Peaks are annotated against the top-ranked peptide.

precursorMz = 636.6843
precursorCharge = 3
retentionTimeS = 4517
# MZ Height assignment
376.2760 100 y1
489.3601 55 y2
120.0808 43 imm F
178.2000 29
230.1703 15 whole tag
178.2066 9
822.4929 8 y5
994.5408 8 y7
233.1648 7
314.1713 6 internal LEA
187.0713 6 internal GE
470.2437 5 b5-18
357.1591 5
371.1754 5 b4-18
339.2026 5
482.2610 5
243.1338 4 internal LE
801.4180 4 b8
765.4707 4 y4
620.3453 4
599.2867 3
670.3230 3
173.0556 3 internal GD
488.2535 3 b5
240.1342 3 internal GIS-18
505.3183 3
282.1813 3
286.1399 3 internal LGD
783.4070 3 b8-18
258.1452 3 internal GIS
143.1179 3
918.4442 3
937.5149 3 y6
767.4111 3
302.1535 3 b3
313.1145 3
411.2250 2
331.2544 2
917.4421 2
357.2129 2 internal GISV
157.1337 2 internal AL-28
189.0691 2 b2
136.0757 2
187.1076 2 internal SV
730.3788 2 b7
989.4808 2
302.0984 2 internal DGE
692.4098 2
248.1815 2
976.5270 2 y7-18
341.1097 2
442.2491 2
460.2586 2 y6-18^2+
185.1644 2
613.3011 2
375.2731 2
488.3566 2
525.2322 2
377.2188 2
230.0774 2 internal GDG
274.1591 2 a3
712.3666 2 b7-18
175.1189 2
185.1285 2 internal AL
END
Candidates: {"MGISVLEALGDGEFIK[TMT6plex]": "99%"}
Modifications: a TMT 6/10/11-plex tag on K16
Intensity explained: 72%
Backbone bonds with an ion: 11 of 15
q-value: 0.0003
Protein: Phosphoenolpyruvate carboxykinase, cytosolic [GTP] (Pck1, Q9Z2V4)
Location: 176-191
Observed mass: 1907.031 Da

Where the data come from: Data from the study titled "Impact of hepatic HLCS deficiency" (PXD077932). The sample was taken from Mus musculus. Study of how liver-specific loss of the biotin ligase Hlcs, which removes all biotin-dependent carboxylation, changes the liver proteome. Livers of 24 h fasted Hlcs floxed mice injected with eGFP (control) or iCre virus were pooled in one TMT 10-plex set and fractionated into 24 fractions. The peptides result from digestion with trypsin. Run on Orbitrap Fusion Lumos, fragmented with HCD.